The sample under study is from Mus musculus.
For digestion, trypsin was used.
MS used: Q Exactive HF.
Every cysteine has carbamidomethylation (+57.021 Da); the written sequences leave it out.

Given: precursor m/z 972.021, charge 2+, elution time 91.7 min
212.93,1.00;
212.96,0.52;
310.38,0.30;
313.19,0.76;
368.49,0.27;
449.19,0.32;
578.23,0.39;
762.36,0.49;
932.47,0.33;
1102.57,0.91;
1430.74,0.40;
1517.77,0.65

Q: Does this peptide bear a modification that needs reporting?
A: The answer is yes: acetylation on K11.

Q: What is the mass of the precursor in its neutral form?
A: Computed: 1942.027 Da. Method: (m/z − 1.00728) × 2.

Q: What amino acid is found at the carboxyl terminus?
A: R = arginine.

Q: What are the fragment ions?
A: y3 at 449.19, y4 at 578.23, y6 at 762.36, y7 at 932.47, y9 at 1102.57, y12 at 1430.74, y13 at 1517.77, b3 at 313.19

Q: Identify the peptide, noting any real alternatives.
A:
* VVNISSLQGLK[Acetyl]ALENCR | 0.99

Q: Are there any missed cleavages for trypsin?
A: It has none.

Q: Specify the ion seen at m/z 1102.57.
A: At m/z 1102.57: y9, corresponding to the last 9 residues (GLKALENCR), charge 1+.

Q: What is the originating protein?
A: Carbonyl reductase [NADPH] 3 (Cbr3, Q8K354), residues 135 to 151.

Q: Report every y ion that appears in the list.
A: y3, y4, y6, y7, y9, y12 and y13.